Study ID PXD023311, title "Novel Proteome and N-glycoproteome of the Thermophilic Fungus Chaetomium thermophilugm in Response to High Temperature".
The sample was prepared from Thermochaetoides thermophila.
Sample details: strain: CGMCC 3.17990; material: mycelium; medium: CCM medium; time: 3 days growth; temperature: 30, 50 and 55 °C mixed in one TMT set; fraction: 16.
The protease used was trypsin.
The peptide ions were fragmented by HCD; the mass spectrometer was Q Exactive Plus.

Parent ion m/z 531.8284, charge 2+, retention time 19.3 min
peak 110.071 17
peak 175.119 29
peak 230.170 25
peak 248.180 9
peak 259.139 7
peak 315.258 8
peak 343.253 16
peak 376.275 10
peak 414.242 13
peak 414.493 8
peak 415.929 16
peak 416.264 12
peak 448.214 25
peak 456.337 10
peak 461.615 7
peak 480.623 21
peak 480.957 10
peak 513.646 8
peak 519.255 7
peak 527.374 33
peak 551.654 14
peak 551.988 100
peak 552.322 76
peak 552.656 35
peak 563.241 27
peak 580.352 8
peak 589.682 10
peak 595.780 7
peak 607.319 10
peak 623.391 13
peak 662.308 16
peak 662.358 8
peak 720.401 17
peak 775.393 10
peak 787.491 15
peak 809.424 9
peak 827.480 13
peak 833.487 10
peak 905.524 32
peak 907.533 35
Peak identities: y1 +R = 175.119 | y5 = 607.319 | y6 +I = 720.401 | b1 +[TMT6plex]-L = 343.253 | b2 +I = 456.337 | b3 +A = 527.374 | b5 +PY = 787.491 | y2-NH3 = 259.139 | y4-NH3 = 519.255 | a1 = 315.258 | whole tag = 230.170
Proposed sequence: [TMT6plex]-LIAPYTR
Posterior probability: 0.98
PTMs: a TMT 6/10/11-plex tag on the N-terminus | Elemental formula: C47[13C]4H84N11[15N]O12 | Monoisotopic mass: 1061.6436 Da | Precursor error: -1.3 ppm | Intensity explained: 23% | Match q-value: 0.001 | Protein match: COP9 signalosome complex subunit 2 (CTHT_0001200, G0RZ03) | Location: 364-370 | Taxon: Chaetomium thermophilum | Order taken from the database: P4-Y5